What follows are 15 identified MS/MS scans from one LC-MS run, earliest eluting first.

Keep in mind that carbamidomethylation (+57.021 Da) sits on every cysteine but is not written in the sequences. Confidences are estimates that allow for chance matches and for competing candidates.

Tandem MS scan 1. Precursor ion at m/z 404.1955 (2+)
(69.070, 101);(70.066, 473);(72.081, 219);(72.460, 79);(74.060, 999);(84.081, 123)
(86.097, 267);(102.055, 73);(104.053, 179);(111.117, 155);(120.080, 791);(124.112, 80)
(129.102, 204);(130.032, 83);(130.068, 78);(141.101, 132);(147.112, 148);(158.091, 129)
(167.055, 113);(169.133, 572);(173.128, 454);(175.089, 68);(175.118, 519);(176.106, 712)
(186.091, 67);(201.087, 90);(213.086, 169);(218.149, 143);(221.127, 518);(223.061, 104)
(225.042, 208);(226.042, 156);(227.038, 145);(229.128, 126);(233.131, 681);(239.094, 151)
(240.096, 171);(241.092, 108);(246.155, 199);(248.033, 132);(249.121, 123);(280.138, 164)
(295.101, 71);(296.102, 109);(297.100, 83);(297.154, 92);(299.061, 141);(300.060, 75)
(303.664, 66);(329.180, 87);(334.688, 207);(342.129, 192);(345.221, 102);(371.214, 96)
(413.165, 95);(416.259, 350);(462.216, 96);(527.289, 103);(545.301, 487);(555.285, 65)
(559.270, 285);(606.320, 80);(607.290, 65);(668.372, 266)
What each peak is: 147.11 = y1 +K | 218.15 = y2 +A | 462.22 = y4 +DE | 559.27 = y5 +P | 280.14 = y5^2 | 249.12 = b2 +FT | 129.10 = y1-18 | 329.18 = y3-18 | 221.13 = a2 | 342.13 = int(PDE) | 413.17 = int(PDEA) | 70.07 = immonium P | 74.06 = immonium T | 84.08 = immonium K-17 | 102.06 = immonium E | 120.08 = immonium F
First choice: FTPDEAK
Reliability: probable

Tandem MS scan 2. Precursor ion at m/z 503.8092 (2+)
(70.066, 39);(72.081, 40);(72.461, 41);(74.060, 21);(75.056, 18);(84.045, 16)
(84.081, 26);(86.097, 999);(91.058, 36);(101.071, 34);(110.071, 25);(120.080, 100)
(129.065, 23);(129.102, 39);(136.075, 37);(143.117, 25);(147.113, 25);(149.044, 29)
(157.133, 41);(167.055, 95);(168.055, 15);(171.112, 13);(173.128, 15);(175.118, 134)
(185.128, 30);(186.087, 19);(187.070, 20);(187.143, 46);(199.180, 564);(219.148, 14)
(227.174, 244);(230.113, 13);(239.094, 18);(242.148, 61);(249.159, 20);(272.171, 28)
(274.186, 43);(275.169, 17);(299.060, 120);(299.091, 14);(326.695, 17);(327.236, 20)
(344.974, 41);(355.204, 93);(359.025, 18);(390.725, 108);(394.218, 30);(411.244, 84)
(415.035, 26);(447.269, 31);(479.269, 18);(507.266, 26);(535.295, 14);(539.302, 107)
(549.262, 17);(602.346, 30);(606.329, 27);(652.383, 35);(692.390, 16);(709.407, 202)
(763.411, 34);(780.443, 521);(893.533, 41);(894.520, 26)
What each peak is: 175.12 = y1 +R | 274.19 = y2 +V | 411.24 = y3 +H | 539.30 = y4 +Q | 652.38 = y5 +L | 326.70 = y5^2 | 709.41 = y6 +G | 355.20 = y6^2 | 780.44 = y7 +A | 390.73 = y7^2 | 893.53 = y8 +L | 447.27 = y8^2 | 227.17 = b2 +LL | 394.22 = y3-17 | 763.41 = y7-17 | 199.18 = a2 | 129.07 = int(AG) | 143.12 = int(GL-28) | 157.13 = int(LA-28) | 171.11 = int(GL) | 185.13 = int(LA) | 242.15 = int(LQ) | 72.08 = immonium V | 84.05 = immonium Q-17 | 86.10 = immonium L/I | 101.07 = immonium Q | 110.07 = immonium H
First choice: LLAGLQHVR
Reliability: confident

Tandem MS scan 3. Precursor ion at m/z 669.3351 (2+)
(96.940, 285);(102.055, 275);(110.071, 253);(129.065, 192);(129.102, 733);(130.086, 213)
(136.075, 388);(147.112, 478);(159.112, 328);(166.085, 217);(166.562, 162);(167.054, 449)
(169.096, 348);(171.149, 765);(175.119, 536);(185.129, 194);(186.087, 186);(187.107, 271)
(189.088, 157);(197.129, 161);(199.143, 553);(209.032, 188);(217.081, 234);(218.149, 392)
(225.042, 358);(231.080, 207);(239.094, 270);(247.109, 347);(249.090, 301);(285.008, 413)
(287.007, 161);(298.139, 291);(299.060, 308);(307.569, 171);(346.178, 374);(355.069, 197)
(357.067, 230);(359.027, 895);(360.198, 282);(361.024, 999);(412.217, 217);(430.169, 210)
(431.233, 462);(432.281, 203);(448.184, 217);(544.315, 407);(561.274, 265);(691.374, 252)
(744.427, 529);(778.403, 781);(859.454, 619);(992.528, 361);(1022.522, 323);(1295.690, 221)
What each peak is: 175.12 = y1 +R | 360.20 = y3 +AN | 431.23 = y4 +A | 544.32 = y5 +I | 744.43 = y7 +SL | 859.45 = y8 +D | 1022.52 = y9 +Y | 187.11 = b2 +VS | 169.10 = b2-18 | 298.14 = b3-18 | 159.11 = a2 | 102.06 = immonium E | 136.08 = immonium Y
First choice: VSEYDSLIAANR
Reliability: confident
Further peaks fit a co-eluting peptide: VVM(ox)TLSGAMTIAK [z=2] - 147.11 = y1 | 199.14 = b2 | 218.15 = y2 | 346.18 = b3 | 432.28 = y4 | 691.37 = y7 | 778.40 = y8

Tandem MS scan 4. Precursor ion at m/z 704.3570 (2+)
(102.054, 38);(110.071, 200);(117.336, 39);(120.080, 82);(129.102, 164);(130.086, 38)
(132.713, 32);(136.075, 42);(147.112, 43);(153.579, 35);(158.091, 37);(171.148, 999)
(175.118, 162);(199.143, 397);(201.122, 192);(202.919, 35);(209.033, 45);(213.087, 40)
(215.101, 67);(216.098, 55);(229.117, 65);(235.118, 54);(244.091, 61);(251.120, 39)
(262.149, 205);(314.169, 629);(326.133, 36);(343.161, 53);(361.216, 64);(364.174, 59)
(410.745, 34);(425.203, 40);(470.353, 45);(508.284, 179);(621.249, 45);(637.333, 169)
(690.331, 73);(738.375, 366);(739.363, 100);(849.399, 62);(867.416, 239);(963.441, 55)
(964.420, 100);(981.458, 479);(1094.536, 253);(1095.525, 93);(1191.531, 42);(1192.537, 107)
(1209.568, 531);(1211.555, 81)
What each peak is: 175.12 = y1 +R | 262.15 = y2 +S | 361.22 = y3 +V | 508.28 = y4 +F | 637.33 = y5 +E | 738.38 = y6 +T | 867.42 = y7 +E | 981.46 = y8 +N | 1094.54 = y9 +L | 1209.57 = y10 +D | 199.14 = b2 +VV | 314.17 = b3 +D | 158.09 = y1-17 | 849.40 = y7-18 | 425.20 = y7-18^2 | 963.44 = y8-18 | 1192.54 = y10-17 | 171.15 = a2 | 201.12 = int(DL-28) | 215.10 = int(VD) | 216.10 = int(NE-28) | 229.12 = int(DL) | 244.09 = int(NE) | 343.16 = int(DLN) | 102.05 = immonium E | 120.08 = immonium F
First choice: VVDLNETEFVSR
Reliability: confident

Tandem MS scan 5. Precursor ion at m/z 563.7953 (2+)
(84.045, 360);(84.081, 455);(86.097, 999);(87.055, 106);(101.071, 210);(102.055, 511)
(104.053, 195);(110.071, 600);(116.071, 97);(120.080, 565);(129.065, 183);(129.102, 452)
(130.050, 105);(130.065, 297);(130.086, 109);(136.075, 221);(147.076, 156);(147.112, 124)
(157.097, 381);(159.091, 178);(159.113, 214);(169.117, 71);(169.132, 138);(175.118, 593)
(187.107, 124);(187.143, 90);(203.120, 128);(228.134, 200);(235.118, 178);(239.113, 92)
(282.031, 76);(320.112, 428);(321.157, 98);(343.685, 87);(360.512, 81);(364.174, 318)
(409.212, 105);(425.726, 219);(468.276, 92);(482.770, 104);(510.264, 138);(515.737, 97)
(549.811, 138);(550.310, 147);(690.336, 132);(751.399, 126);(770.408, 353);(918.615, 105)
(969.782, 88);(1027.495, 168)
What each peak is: 175.12 = y1 +R | 409.21 = y3 +AY | 510.26 = y4 +T | 770.41 = y6 +FL | 157.10 = b2 +VG | 228.13 = b3 +A | 321.16 = y2-17 | 129.10 = a2 | 84.05 = immonium E-18 | 86.10 = immonium L/I | 102.06 = immonium E | 120.08 = immonium F | 136.08 = immonium Y
First choice: VGAEFLTAYR
Reliability: confident

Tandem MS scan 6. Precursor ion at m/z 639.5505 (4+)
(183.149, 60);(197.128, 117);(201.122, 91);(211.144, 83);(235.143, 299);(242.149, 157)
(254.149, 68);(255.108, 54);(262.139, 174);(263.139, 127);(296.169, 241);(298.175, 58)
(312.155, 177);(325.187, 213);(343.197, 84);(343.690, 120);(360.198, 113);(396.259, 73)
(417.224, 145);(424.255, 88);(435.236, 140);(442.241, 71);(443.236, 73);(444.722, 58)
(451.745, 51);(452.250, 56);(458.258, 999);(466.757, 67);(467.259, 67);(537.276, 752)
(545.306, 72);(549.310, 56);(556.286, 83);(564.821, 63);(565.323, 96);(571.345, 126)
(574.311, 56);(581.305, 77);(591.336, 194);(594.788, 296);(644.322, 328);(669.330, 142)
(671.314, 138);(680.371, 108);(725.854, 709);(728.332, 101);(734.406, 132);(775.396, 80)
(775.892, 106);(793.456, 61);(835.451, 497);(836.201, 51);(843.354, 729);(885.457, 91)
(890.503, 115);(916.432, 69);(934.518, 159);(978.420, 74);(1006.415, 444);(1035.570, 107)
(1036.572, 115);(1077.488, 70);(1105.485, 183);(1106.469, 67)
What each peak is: 435.24 = y3 +PYR | 591.34 = y4 +R | 296.17 = y4^2 | 451.75 = y7^2 +PVD | 537.28 = y9^2 +GN | 594.79 = y10^2 +D | 644.32 = y11^2 +V | 725.85 = y12^2 +Y | 775.40 = y13^2 +V | 442.24 = b4 | 556.29 = b5 +N | 671.31 = b6 +D | 728.33 = b7 +G | 843.35 = b8 +D | 1006.42 = b9 +Y | 1105.49 = b10 +V | 417.22 = y3-18 | 574.31 = y4-17 | 885.46 = y7-17 | 443.24 = y7-17^2 | 255.11 = b2-17 | 978.42 = a9 | 1077.49 = a10 | 197.13 = int(PV) | 235.14 = int(YV-28) | 263.14 = int(YV) | 312.16 = int(PVD) | 452.25 = y7^2+i | 775.89 = y13^2+i
First choice: DRGINDGDYVYVDGNPVDRPYR
Reliability: confident

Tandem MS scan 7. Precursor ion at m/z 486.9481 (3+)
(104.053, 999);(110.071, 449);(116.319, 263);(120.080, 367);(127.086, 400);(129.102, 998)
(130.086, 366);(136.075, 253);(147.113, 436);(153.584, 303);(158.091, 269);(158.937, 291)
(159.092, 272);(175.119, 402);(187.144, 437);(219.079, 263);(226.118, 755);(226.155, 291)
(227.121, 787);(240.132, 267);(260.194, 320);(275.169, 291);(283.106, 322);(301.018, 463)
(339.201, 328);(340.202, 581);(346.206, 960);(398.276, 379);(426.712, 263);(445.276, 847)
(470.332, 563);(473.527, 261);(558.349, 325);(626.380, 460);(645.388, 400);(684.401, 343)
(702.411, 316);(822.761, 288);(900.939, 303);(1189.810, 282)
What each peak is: 147.11 = y1 +K | 275.17 = y3 +GA | 346.21 = y4 +A | 445.28 = y5 +V | 558.35 = y6 +L | 645.39 = y7 +S | 702.41 = y8 +G | 398.28 = b4 | 626.38 = b6 +LD | 129.10 = y1-18 | 130.09 = y1-17 | 684.40 = y8-18 | 104.05 = immonium M
First choice: KVVALDMGSLVAGAK
Reliability: confident

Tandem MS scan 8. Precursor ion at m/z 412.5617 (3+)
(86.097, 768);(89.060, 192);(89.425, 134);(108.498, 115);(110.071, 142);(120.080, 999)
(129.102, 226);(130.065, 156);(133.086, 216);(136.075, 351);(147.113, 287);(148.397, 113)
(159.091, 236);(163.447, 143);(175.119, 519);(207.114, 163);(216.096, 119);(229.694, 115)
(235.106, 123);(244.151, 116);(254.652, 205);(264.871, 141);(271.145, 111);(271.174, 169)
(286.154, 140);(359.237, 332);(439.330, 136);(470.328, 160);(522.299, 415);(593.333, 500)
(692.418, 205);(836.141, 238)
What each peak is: 175.12 = y1 +R | 359.24 = y3 +AL | 522.30 = y4 +Y | 593.33 = y5 +A | 692.42 = y6 +V | 216.10 = b3 +GSA | 271.17 = y2-17 | 235.11 = int(AY) | 86.10 = immonium L/I | 136.08 = immonium Y
First choice: GSAAGSLVAYALR
Reliability: confident

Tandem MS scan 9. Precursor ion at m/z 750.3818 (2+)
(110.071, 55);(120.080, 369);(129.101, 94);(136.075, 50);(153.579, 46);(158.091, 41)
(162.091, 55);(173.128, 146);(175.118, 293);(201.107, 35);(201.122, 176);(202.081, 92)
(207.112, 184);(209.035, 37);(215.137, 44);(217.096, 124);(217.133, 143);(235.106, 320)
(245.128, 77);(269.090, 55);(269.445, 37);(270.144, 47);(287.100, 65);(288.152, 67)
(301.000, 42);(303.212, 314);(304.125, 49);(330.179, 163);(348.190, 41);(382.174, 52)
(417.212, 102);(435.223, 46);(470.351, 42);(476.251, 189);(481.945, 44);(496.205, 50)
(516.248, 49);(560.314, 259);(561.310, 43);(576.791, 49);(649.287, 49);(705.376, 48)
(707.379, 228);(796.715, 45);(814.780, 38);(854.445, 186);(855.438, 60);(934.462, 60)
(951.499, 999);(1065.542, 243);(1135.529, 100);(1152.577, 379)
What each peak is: 175.12 = y1 +R | 303.21 = y2 +K | 560.31 = y5 +GAE | 707.38 = y6 +F | 854.45 = y7 +F | 951.50 = y8 +P | 476.25 = y8^2 | 1065.54 = y9 +N | 1152.58 = y10 +S | 576.79 = y10^2 | 235.11 = b2 +FS | 348.19 = b3 +I | 435.22 = b4 +S | 158.09 = y1-17 | 934.46 = y8-17 | 217.10 = b2-18 | 330.18 = b3-18 | 417.21 = b4-18 | 207.11 = a2 | 173.13 = int(SI-28) | 201.12 = int(SI) | 202.08 = int(SN) | 217.13 = int(PF-28) | 245.13 = int(PF) | 270.14 = int(SIS-18) | 288.15 = int(SIS) | 120.08 = immonium F
First choice: FSISNPFFGAEKR
Reliability: confident

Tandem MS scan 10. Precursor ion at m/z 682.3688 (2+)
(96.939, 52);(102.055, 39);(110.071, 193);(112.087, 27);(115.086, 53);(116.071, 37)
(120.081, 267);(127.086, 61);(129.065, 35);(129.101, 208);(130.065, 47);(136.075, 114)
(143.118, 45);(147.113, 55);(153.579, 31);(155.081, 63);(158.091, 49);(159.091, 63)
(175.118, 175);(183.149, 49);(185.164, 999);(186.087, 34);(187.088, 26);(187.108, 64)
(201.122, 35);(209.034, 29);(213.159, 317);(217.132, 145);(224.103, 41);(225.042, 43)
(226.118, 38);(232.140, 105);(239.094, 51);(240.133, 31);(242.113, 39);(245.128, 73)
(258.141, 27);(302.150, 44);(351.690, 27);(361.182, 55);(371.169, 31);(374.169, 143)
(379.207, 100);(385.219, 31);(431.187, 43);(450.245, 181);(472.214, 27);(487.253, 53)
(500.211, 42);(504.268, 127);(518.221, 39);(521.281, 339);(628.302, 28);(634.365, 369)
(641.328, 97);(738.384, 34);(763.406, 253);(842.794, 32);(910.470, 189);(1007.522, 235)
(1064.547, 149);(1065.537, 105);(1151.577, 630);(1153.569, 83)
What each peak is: 175.12 = y1 +R | 232.14 = y2 +G | 379.21 = y3 +F | 450.25 = y4 +A | 521.28 = y5 +A | 634.37 = y6 +L | 763.41 = y7 +E | 910.47 = y8 +F | 1007.52 = y9 +P | 504.27 = y9^2 | 1064.55 = y10 +G | 1151.58 = y11 +S | 213.16 = b2 +LV | 158.09 = y1-17 | 185.16 = a2 | 127.09 = int(GP-28) | 155.08 = int(GP) | 187.11 = int(VS) | 217.13 = int(PF-28) | 224.10 = int(SGP-18) | 242.11 = int(SGP) | 245.13 = int(PF) | 302.15 = int(GPF) | 374.17 = int(PFE) | 487.25 = int(PFEL) | 102.06 = immonium E | 112.09 = immonium R-17 | 120.08 = immonium F
First choice: LVSGPFELAAFGR
Reliability: confident

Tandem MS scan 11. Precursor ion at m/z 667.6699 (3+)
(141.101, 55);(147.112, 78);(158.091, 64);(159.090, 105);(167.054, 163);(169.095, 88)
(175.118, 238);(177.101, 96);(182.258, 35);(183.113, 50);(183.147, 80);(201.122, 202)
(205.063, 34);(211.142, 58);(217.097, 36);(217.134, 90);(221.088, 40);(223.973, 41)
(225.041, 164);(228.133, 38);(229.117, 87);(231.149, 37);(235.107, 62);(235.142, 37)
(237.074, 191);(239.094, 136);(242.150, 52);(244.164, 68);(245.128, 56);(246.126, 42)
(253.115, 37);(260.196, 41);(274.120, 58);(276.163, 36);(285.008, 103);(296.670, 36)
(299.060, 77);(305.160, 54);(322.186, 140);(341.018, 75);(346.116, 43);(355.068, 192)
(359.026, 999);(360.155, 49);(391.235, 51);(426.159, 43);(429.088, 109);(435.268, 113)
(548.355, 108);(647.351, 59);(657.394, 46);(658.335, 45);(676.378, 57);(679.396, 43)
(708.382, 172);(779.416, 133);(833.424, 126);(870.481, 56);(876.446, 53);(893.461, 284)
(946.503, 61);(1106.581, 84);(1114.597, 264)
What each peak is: 175.12 = y1 +R | 322.19 = y2 +F | 435.27 = y3 +I | 548.36 = y4 +L | 708.38 = y5 +C | 779.42 = y6 +A | 893.46 = y7 +N | 1106.58 = y10 +GGV | 158.09 = y1-17 | 305.16 = y2-17 | 876.45 = y7-17 | 346.12 = int(NAC)
First choice: AALSNSFGFGGVNACLIFR
Reliability: probable

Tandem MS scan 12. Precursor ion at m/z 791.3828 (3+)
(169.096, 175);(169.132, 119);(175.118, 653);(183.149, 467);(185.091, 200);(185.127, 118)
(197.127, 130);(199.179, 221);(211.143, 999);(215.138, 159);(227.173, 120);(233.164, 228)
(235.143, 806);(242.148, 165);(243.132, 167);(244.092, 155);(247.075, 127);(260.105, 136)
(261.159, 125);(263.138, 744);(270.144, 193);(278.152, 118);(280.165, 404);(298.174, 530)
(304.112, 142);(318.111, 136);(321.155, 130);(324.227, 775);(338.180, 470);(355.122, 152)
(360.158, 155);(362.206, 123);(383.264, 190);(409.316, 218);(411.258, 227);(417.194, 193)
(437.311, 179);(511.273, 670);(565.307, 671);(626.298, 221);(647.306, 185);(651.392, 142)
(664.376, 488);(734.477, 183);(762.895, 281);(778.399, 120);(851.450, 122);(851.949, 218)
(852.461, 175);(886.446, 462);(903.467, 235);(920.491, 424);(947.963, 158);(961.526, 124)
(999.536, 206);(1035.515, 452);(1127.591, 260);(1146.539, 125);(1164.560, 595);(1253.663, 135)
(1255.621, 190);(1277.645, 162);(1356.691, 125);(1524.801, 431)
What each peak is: 175.12 = y1 +R | 338.18 = y2 +Y | 565.31 = y4 +NI | 664.38 = y5 +V | 920.49 = y7 +QQ | 1035.52 = y8 +D | 1164.56 = y9 +E | 1277.65 = y10 +I | 263.14 = b2 +VY | 362.21 = b3 +V | 778.40 = b7 | 321.16 = y2-17 | 903.47 = y7-17 | 1146.54 = y9-18 | 647.31 = b6-18 | 235.14 = a2 | 304.11 = int(SSE) | 318.11 = int(MDA) | 360.16 = int(IMD) | 417.19 = int(SSEI)
First choice: VYVSSEIMDAIEDQQVNIYR
Reliability: confident

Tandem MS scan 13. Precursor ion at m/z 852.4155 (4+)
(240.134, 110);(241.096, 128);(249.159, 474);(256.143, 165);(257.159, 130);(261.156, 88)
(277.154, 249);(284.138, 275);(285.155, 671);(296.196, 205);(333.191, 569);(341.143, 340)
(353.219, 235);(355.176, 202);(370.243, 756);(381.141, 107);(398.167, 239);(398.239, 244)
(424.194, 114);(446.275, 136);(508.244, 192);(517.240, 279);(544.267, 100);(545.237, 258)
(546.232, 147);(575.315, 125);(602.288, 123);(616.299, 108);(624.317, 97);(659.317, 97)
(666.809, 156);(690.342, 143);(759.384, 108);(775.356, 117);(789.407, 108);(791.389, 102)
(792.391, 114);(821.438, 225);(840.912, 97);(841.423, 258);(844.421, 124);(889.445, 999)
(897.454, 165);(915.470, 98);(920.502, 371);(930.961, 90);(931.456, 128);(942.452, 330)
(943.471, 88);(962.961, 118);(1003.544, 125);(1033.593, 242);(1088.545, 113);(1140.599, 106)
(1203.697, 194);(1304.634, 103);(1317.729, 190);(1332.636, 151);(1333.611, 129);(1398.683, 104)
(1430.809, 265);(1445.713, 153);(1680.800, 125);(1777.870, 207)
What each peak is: 333.19 = y2 +WK | 446.28 = y3 +I | 575.32 = y4 +E | 690.34 = y5 +D | 789.41 = y6 +V | 1003.54 = y8 +LT | 1140.60 = y9 +H | 792.39 = y12^2 +WEQ | 840.91 = y13^2 +P | 1777.87 = y14 +P | 889.45 = y14^2 | 962.96 = y15^2 +M(ox) | 285.16 = b4 | 398.24 = b5 +L | 930.96 = y15-64^2 | 257.16 = a4 | 370.24 = a5 | 341.14 = int(PNE) | 355.18 = int(PWA) | 398.17 = int(PNEG) | 545.24 = int(PNEGF) | 931.46 = y15-64^2+i
First choice: GGIGLPNEGFPWASVM(ox)PPWEQHLTVDEIWK
Reliability: probable

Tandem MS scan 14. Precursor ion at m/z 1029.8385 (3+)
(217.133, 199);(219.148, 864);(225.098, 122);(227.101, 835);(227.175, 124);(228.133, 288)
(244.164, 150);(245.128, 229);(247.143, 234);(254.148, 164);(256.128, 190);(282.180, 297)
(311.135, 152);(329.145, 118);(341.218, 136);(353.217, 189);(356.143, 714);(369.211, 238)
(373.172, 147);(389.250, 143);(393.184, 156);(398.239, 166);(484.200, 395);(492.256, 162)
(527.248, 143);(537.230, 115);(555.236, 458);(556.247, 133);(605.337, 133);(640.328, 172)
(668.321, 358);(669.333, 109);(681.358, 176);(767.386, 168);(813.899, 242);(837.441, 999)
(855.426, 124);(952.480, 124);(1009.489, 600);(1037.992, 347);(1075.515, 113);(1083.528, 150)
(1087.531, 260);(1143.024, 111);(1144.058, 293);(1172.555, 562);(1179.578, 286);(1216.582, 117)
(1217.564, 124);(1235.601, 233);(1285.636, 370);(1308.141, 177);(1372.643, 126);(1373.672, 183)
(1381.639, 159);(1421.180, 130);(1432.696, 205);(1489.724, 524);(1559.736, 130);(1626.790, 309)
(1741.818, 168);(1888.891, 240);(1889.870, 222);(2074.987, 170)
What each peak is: 389.25 = y3 +TIR | 681.36 = y5 +YE | 837.44 = y7 +GV | 952.48 = y8 +D | 1009.49 = y9 +G | 1172.56 = y10 +Y | 1285.64 = y11 +L | 1432.70 = y12 +F | 1489.72 = y13 +G | 1626.79 = y14 +H | 813.90 = y14^2 | 1741.82 = y15 +D | 1888.89 = y16 +F | 2074.99 = y18 +SV | 1037.99 = y18^2 | 1087.53 = y19^2 +V | 1144.06 = y20^2 +L | 1179.58 = y21^2 +A | 1308.14 = y23^2 +EQ | 1372.64 = y24^2 +E | 1421.18 = y25^2 +P | 247.14 = b2 +FV | 1083.53 = b10-17 | 219.15 = a2 | 227.10 = int(PE) | 311.14 = int(EQA-18) | 329.15 = int(EQA) | 356.14 = int(PEE) | 484.20 = int(PEEQ) | 555.24 = int(PEEQA) | 668.32 = int(PEEQAL)
First choice: FVPEEQALVSVFDHGFLYGDGVYETIR
Reliability: confident

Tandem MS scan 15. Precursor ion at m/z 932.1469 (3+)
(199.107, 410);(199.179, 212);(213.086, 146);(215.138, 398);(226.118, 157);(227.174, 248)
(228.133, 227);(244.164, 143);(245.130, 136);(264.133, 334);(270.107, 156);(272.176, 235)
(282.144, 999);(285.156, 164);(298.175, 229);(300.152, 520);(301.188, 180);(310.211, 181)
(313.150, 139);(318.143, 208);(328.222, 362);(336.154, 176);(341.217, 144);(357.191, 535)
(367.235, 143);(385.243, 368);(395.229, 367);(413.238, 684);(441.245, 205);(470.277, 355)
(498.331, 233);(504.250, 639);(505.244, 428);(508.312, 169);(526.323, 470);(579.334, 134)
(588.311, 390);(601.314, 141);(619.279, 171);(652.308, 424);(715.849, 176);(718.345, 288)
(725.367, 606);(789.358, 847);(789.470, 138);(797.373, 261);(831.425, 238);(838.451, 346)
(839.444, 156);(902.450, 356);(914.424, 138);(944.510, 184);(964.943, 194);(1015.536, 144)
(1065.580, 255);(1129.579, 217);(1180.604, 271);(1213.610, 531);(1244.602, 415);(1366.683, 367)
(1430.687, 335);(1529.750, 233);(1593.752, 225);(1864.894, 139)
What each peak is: 244.16 = y2 +PK | 301.19 = y3 +G | 505.24 = y5 +GM(ox) | 652.31 = y6 +F | 789.36 = y7 +H | 902.45 = y8 +I | 1015.54 = y9 +L | 1129.58 = y10 +N | 1244.60 = y11 +D | 1430.69 = y12 +W | 715.85 = y12^2 | 1593.75 = y13 +Y | 797.37 = y13^2 | 914.42 = y15^2 +SF | 964.94 = y16^2 +T | 228.13 = b3 +AGV | 441.25 = y5-64 | 588.31 = y6-64 | 318.14 = y6-17^2 | 725.37 = y7-64 | 838.45 = y8-64 | 1065.58 = y10-64 | 1180.60 = y11-64 | 1366.68 = y12-64 | 1529.75 = y13-64 | 1864.89 = y16-64 | 282.14 = int(PTT-18) | 298.18 = int(VPT) | 300.15 = int(PTT) | 310.21 = int(TLL-18) | 328.22 = int(TLL) | 336.15 = int(TSF) | 341.22 = int(NLI) | 413.24 = int(PTTL) | 526.32 = int(PTTLL)
First choice: AGVPTTLLLTSFYWDNLIHFGM(ox)GPK
Reliability: confident

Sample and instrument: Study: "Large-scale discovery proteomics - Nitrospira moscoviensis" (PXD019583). The sample is from Nitrospira moscoviensis. Experimental condition: run type: fraction series; strain: M-1; genome: NZ_CP011801.1; material: cells; medium: NOB mineral salts medium with nitrite; setting: membrane bioreactor, steady state; extract: soluble protein fraction, high pH reversed-phase fractionated; fraction: high pH fraction 8. Peptides were produced with trypsin as the protease. These spectra were measured on Q Exactive.